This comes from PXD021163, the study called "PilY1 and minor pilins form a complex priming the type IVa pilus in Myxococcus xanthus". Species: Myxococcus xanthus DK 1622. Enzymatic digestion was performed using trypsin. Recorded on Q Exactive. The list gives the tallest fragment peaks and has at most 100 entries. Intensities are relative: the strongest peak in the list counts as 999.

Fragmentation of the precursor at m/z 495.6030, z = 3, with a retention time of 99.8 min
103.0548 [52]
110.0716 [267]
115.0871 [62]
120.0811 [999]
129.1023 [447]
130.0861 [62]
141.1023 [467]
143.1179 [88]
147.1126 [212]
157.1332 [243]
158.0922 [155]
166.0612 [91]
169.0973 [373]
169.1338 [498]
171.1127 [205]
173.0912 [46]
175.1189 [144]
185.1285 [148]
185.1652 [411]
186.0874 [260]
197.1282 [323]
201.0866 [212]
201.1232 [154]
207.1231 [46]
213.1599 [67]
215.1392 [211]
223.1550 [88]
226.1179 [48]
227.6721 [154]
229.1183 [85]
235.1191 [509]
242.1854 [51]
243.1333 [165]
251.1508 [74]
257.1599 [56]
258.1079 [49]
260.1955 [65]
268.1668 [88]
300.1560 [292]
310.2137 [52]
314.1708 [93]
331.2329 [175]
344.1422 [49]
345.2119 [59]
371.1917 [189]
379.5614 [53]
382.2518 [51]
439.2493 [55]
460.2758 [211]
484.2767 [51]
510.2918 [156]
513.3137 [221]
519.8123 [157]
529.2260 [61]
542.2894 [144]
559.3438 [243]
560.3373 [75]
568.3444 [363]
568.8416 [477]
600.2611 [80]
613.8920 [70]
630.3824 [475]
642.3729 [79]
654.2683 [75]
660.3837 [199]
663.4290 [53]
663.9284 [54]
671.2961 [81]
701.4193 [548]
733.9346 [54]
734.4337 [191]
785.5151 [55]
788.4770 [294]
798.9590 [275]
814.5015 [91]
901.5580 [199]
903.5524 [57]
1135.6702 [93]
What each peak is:
147.1126,y1+
260.1955,y2+
331.2329,y3+
460.2758,y4+
559.3438,y5+
630.3824,y6+
701.4193,y7+
814.5015,y8+
186.0874,b2+
529.2260,b5+
600.2611,b6+
671.2961,b7+
129.1023,y1-H2O+
130.0861,y1-NH3+
242.1854,y2-H2O+
654.2683,b7-NH3+
158.0922,a2+
258.1079,internal DAA
300.1560,internal ADL
314.1708,internal EAL
344.1422,internal DLD
371.1917,internal LDAA
First choice: NADLDAALAAVEALK (99%)
Modified residues: none
Formula: C64H109N17O23
Precursor error: -0.7 ppm
Explained intensity: 28%
Bonds covered: 11 of 14
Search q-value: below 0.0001
Protein match: Conserved domain protein (MXAN_1732, Q1DBJ1)
Taxon: Myxococcus xanthus
Precursor neutral mass: 1483.787 Da
Order taken from the database: N1-A2, D3-D5
Further peaks fit a co-eluting peptide: APVIEALFPHLKFPQLR, charge 4, m/z 494.79; its peaks: b2+ 169.0973, y1+ 175.1189, b3+ 268.1668, b5+ 510.2918, y4+ 513.3137, y5+ 660.3837, y6+ 788.4770, y7+ 901.5580, y9+ 1135.6702